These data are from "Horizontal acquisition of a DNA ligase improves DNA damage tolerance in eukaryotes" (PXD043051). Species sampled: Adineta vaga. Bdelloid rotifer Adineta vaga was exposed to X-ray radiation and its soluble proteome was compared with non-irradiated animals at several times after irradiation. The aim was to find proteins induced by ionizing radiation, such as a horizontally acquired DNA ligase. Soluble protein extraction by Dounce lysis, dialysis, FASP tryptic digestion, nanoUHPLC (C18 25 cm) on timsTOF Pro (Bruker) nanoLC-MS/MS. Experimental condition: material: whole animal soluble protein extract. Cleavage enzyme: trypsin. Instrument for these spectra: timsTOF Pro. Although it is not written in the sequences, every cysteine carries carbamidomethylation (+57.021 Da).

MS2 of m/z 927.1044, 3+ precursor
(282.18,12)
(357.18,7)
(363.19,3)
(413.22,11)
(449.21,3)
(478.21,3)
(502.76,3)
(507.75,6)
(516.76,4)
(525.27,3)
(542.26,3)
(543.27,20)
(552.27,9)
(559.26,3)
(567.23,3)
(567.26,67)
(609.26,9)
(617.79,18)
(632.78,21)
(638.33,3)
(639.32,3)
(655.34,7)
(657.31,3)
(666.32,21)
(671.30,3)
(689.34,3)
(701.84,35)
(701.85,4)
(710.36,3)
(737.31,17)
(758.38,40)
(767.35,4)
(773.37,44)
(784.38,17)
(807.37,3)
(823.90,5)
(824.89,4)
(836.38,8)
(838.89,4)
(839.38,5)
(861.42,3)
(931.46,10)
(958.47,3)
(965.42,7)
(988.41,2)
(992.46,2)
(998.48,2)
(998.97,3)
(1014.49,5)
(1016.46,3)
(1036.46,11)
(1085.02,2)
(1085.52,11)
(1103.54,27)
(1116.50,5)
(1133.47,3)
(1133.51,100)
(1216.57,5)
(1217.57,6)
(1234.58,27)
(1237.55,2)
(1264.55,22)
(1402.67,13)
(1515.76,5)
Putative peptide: LAGDANLEFTAMPALMPAEVQMDSEK, near certain
Mods: none; Molecular formula: C119H191N29O41S3; Mass error: -0.0 ppm; Observed mass: 2778.291 Da; Stretches of unproven order: L1-D4, A5-N6, T10-A11, P13-A14, S24-K26
Peak identities: 363.19 -> y3; 478.21 -> y4; 609.26 -> y5; 737.31 -> y6; 836.38 -> y7; 965.42 -> y8; 1036.46 -> y9; 1133.51 -> y10; 567.26 -> y10^2; 1264.55 -> y11; 632.78 -> y11^2; 773.37 -> y14^2; 838.89 -> y15^2; 998.48 -> y18^2; 357.18 -> b4; 542.26 -> b6; 655.34 -> b7; 784.38 -> b8; 931.46 -> b9; 1103.54 -> b11; 1234.58 -> b12; 1402.67 -> b14; 1515.76 -> b15; 1116.50 -> y10-NH3; 638.33 -> b7-NH3; 1014.49 -> b10-H2O; 1085.52 -> b11-H2O; 1216.57 -> b12-H2O; 282.18 -> internal PAL; 413.22 -> internal MPAL; 449.21 -> internal EFTA; 525.27 -> internal PAEVQ; 1217.57 -> b12-H2O 13C